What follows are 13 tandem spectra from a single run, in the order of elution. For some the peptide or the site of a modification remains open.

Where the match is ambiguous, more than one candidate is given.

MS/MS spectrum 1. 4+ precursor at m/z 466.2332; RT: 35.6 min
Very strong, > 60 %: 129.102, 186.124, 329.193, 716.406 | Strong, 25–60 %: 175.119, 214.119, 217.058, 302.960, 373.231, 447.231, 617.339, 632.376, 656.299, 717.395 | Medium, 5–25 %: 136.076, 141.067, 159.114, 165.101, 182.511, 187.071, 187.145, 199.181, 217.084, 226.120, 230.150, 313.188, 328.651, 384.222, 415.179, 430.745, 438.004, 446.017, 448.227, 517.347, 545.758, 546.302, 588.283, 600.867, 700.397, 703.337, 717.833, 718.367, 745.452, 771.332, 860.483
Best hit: VSNKGLNSYKDPDN[Deamidated]PGR - 45%
Ions assigned:
mz,ion
136.076,immonium Y
159.114,a(2)
165.101,y(3)^2
175.119,y(1)
328.651,y(6)^2
329.193,y(3)
546.302,b(10)^2
588.283,y(16)^3
656.299,y(6)
771.332,y(7)

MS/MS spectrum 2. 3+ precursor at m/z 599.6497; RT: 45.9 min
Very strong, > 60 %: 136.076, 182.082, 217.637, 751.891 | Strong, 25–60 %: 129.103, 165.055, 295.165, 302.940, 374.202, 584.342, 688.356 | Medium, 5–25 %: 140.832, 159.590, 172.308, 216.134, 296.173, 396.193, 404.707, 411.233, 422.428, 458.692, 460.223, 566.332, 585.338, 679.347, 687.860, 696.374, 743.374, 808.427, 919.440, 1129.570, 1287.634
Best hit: SKSAPLPSAAAHQQQLY - 90%
Ions assigned:
mz,ion
136.076,immonium Y
182.082,y(1)
216.134,b(2)
295.165,y(2)
374.202,b(4)
411.233,b(9)-H2O^2
566.332,b(6)-H2O
584.342,b(6)
679.347,y(5)
687.860,b(14)^2
743.374,b(15)-NH3^2
751.891,b(15)^2
808.427,b(16)^2

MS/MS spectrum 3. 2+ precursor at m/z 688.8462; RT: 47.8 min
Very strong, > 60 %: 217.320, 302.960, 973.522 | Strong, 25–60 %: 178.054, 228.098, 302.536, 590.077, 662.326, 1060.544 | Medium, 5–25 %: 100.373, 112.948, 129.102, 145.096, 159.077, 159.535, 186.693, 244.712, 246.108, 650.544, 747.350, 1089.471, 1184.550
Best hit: SASASPLTPCSVTR - 90%
Ions assigned:
mz,ion
159.077,b(2)
228.098,b(3)-H2O
246.108,b(3)
662.326,y(6)
973.522,y(9)
1060.544,y(10)
1184.550,b(13)-H2O

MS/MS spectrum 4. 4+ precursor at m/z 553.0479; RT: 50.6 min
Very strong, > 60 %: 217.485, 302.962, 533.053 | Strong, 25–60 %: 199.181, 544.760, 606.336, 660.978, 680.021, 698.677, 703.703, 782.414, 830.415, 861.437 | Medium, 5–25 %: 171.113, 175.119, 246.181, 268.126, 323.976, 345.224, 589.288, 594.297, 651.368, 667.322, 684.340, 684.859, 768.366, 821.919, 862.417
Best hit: VAIKHVNLGNENHMYLEVK selected as M+1 - 90%
Ions assigned:
mz,ion
171.113,b(2)
246.181,y(2)
651.368,y(5)
667.322,y(11)^2
680.021,y(17)^3
703.703,y(18)^3
782.414,y(6)
830.415,y(14)^2

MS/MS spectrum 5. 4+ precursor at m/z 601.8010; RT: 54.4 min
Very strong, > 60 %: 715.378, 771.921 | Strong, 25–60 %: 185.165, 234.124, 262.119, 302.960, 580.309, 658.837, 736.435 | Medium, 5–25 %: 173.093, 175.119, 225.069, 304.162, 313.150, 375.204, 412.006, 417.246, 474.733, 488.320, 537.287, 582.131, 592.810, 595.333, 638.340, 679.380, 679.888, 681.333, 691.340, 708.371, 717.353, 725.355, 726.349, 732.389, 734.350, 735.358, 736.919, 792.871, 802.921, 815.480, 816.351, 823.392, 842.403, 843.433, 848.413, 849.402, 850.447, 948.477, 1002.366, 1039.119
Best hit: KLHEAHFKEMESIDQYIER selected as M+1 - 90%
Ions assigned:
mz,ion
175.119,y(1)
304.162,y(2)
417.246,y(3)
580.309,y(4)
691.340,y(5)-NH3
708.371,y(5)
725.355,b(12)-H2O^2
734.350,b(12)^2
823.392,y(6)
848.413,b(14)^2

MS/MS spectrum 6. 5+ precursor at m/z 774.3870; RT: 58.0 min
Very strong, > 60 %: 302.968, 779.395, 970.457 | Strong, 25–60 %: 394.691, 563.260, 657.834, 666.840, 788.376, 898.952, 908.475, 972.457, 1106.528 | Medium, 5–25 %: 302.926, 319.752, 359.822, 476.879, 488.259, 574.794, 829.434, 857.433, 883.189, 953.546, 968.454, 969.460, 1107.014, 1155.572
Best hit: KMSLGGGRPYTPSPQVGTIPERPGWSGTPSPQGAEMR selected as M+1 - 60%
Ions assigned:
mz,ion
394.691,y(7)^2
563.260,y(5)
574.794,b(11)^2
657.834,b(13)-H2O^2
666.840,b(13)^2
779.395,b(15)^2
788.376,y(7)
857.433,b(17)^2
898.952,b(18)-H2O^2
970.457,y(18)^2
972.457,y(9)
1155.572,y(22)^2

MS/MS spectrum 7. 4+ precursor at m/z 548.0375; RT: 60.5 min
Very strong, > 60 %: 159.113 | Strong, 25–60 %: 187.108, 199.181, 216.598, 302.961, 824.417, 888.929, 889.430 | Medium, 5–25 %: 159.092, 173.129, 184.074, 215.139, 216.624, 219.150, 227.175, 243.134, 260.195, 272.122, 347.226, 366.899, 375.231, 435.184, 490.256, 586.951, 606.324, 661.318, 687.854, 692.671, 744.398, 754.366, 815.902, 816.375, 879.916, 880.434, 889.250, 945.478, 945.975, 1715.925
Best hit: SVILEC[Carbamidomethyl]LYHQN[Deamidated]DKQISIK - 45% or SVILEC[Carbamidomethyl]LYHQ[Deamidated]NDKQISIK - 25% or SVILEC[Carbamidomethyl]LYHQNDKQ[Deamidated]ISIK - 25%
The peaks do not settle the modification site.
Ions assigned for the leading candidate:
mz,ion
159.113,a(2)
187.108,b(2)
199.181,int(IL-CO)
215.139,int(LE-CO)
227.175,int(IL)
243.134,int(LE)
260.195,y(2)
347.226,y(3)
606.324,y(10)^2
687.854,y(11)^2
744.398,y(12)^2
815.902,y(13)-NH3^2
824.417,y(13)^2
879.916,y(14)-H2O^2
880.434,y(14)-NH3^2
888.929,y(14)^2
889.430,y(14)^2 13C
945.478,y(15)^2
945.975,y(15)^2 13C

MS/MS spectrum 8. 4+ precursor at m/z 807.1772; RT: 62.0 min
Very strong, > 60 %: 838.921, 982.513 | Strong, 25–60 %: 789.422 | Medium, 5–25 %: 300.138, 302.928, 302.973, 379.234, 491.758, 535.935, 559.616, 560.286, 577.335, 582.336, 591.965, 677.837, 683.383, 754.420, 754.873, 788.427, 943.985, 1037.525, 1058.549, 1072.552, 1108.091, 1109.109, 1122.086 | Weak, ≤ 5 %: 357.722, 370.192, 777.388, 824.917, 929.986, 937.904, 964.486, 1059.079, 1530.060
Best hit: REEAARLAQEEAPGPAPLVSAVPMATPAPAAR selected as M+1 - 90%
Ions assigned:
mz,ion
300.138,int(PMA)
379.234,int(PAPL)
491.758,y(10)^2
535.935,b(15)^3
559.616,b(16)^3
582.336,y(6)
591.965,b(17)^3
677.837,b(12)^2
683.383,y(7)
754.420,y(8)
754.873,b(14)^2
838.921,b(16)^2
943.985,b(18)^2
982.513,y(10)
1072.552,b(21)^2
1122.086,b(22)^2

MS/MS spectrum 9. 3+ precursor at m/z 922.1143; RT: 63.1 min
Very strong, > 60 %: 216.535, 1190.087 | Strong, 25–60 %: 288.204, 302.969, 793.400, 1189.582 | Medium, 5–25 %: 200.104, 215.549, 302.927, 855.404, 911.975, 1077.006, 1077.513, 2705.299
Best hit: AQWPQSEDEGPLN[Deamidated]LTSGPEPARDIR - 45%
Ions assigned:
mz,ion
200.104,b(2)
288.204,y(2)
911.975,y(17)^2
1077.513,y(20)^2
1190.087,y(22)^2

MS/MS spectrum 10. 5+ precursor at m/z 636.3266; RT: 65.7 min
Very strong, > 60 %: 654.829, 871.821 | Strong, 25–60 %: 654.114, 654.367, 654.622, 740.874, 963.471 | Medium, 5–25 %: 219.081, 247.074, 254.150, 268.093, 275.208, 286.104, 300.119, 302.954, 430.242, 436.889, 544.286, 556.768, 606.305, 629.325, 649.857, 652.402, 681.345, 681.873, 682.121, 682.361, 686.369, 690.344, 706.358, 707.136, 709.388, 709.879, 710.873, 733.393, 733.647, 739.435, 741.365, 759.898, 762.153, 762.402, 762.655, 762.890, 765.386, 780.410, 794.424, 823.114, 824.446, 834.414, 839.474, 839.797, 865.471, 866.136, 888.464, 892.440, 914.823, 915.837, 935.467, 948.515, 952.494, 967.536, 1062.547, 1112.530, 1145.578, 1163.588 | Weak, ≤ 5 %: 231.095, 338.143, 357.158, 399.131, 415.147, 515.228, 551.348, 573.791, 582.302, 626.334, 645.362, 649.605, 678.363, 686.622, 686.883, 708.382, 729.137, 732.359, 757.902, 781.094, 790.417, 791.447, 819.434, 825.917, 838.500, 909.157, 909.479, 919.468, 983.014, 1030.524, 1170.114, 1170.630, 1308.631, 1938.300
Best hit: KVWYEWAVTAPVC[Carbamidomethyl]SAIHNPTGRSYTIGL selected as M+1 - 55%
Ions assigned:
mz,ion
573.791,b(9)-NH3^2
582.302,b(9)^2
678.363,a(5)
706.358,b(5)
762.402,y(22)^3
791.447,y(7)-H2O
892.440,b(6)
963.471,b(7)
967.536,y(9)
1062.547,b(8)
1145.578,b(9)-H2O
1163.588,b(9)

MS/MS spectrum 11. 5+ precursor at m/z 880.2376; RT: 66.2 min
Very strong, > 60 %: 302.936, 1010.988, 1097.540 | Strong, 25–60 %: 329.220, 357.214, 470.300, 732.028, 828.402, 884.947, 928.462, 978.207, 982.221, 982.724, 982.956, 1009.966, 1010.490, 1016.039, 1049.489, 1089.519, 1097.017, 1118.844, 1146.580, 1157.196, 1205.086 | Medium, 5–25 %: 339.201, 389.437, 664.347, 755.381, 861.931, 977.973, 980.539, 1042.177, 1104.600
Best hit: SLGVLPFTLNSGSPEKTC[Carbamidomethyl]SQVSSYSLEQESNGEIEHVTKR selected as M+2 - 55%
Ions assigned:
mz,ion
329.220,a(4)
339.201,b(4)-H2O
357.214,b(4)
470.300,b(5)
755.381,y(13)-NH3^2
828.402,y(14)^2
884.947,y(15)^2
928.462,y(16)^2
1089.519,y(29)^3
1097.017,y(19)^2
1146.580,y(20)^2

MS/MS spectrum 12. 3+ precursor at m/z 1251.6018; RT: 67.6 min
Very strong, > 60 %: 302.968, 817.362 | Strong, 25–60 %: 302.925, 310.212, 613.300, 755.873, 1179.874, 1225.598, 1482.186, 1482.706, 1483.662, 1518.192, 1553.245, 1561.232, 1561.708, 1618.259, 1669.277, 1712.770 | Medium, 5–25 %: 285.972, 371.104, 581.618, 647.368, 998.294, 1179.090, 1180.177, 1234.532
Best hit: ITLSSQSASSSSEEGYLERIDGLDFC[Carbamidomethyl]RDSNVSLK selected as M+2 - 50% or ITLSSQ[Deamidated]SASSSSEEGYLERIDGLDFC[Carbamidomethyl]RDSNVSLK selected as M+1 - 10%
The 1 Da shift has two readings: isotope or deamidation.
Ions assigned for the leading candidate:
mz,ion
310.212,b(3)-H2O
613.300,y(10)^2
647.368,y(6)
755.873,y(13)^2
1179.090,y(20)^2
1225.598,y(10)
1482.186,y(26)^2
1561.232,y(28)^2

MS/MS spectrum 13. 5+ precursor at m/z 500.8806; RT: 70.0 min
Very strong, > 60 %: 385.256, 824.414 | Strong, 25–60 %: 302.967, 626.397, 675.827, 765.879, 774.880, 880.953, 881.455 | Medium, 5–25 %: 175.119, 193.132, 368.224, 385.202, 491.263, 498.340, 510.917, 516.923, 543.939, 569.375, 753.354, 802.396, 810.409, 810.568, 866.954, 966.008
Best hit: AHRDWYHRIDPTVLLGALPLR selected as M+1 - 90%
Ions assigned:
mz,ion
175.119,y(1)
193.132,y(3)^2
368.224,y(3)-NH3
385.256,y(3)
498.340,y(4)
516.923,b(12)^3
569.375,y(5)
626.397,y(6)
675.827,b(10)^2
765.879,b(12)-H2O^2
774.880,b(12)^2
824.414,b(13)^2
880.953,b(14)^2
881.455,b(14)^2 13C
966.008,b(16)^2

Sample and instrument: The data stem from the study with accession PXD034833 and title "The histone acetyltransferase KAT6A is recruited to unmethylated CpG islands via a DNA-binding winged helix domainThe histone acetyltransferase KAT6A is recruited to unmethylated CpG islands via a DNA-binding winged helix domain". Organism of origin: Homo sapiens. Experimental condition: strain: HEK293; material: cells; extract: FLAG immunoprecipitation. Enzyme: trypsin. Fragmentation: HCD; instrument: Q Exactive HF.